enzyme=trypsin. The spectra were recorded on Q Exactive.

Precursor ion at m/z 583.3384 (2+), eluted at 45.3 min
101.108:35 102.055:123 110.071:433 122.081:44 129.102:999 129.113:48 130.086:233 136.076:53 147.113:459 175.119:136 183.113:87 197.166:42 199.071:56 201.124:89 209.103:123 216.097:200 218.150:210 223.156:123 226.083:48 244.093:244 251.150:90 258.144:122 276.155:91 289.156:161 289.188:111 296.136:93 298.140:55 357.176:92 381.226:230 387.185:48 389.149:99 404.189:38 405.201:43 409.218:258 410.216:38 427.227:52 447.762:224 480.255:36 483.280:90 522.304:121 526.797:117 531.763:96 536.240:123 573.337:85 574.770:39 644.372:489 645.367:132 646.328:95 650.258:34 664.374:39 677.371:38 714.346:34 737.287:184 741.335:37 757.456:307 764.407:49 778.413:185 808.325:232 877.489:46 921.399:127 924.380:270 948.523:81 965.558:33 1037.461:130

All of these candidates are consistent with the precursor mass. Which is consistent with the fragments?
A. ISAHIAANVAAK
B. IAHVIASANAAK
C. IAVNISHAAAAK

The answer is A.

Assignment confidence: 99%
Peak assignments: 147.113: y1 +K | 218.150: y2 +A | 289.188: y3 +A | 573.337: y6 +ANV | 644.372: y7 +A | 757.456: y8 +I | 447.762: y9^2 +H | 965.558: y10 +A | 483.280: y10^2 | 526.797: y11^2 +S | 201.124: b2 +IS | 409.218: b4 +AH | 522.304: b5 +I | 664.374: b7 +AA | 877.489: b9 +NV | 948.523: b10 +A | 129.102: y1-H2O | 130.086: y1-NH3 | 183.113: b2-H2O | 381.226: a4 | 209.103: int. AH | 223.156: int. HI-CO | 251.150: int. HI | 296.136: int. SAH | 101.108: imm K | 110.071: imm H